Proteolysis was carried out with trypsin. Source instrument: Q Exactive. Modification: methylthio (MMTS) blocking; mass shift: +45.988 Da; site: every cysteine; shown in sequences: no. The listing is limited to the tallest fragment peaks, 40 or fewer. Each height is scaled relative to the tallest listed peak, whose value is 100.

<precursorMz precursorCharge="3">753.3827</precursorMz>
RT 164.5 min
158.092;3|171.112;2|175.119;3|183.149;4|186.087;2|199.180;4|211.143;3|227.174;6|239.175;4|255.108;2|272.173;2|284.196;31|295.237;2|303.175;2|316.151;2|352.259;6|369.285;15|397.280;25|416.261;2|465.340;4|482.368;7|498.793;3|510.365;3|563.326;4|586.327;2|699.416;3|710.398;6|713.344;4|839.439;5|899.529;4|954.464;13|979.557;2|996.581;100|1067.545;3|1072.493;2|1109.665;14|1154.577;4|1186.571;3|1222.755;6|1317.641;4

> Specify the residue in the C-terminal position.
Arginine, R.

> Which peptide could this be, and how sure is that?
TSNIESVPIYSIDEFFLQR (prob. 99%)

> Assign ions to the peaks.
158.092 y1-NH3 | 175.119 y1 | 303.175 y2 | 416.261 y3 | 563.326 y4 | 710.398 y5 | 713.344 b7-H2O | 839.439 y6 | 954.464 y7 | 1067.545 y8 | 1154.577 y9 | 1317.641 y10
Likely interfering peptide: LGILLPSLLNSLPR, charge 2, m/z 753.47; its peaks: 171.112 b2 | 272.173 y2 | 284.196 b3 | 397.280 b4 | 510.365 b5 | 586.327 y5 | 699.416 y6 | 899.529 y8 | 996.581 y9 | 1109.665 y10